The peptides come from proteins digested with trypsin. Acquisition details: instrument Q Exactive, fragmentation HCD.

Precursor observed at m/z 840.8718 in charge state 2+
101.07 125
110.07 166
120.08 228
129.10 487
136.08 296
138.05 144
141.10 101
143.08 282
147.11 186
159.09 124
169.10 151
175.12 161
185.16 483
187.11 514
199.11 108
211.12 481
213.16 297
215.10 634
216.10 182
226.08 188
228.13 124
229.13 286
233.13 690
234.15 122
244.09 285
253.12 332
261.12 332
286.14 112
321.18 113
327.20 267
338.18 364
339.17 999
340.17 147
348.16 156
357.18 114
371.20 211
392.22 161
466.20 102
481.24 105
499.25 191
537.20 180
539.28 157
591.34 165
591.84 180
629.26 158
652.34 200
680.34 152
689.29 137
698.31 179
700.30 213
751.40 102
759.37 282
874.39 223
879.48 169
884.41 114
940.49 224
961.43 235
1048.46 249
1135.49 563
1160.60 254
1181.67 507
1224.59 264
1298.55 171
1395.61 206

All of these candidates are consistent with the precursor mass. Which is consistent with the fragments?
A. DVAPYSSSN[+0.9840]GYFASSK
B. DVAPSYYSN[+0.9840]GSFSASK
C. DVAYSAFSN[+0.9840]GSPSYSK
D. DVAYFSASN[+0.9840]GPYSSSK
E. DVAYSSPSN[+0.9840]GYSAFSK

Option A. Series b and y, matched ions: 15 for A, 10 for B, 6 for C, 7 for D and 10 for E.

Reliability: firm, 99%
Peaks accounted for:
m/z 120.08: immonium F
m/z 129.10: y1-H2O
m/z 136.08: immonium Y
m/z 147.11: y1
m/z 187.11: a2
m/z 215.10: b2
m/z 234.15: y2
m/z 286.14: b3
m/z 321.18: y3
m/z 348.16: internal PYS
m/z 392.22: y4
m/z 539.28: y5
m/z 689.29: y13-H2O 2+
m/z 698.31: y13 2+
m/z 759.37: y7
m/z 874.39: y8
m/z 961.43: y9
m/z 1048.46: y10
m/z 1135.49: y11
m/z 1298.55: y12
m/z 1395.61: y13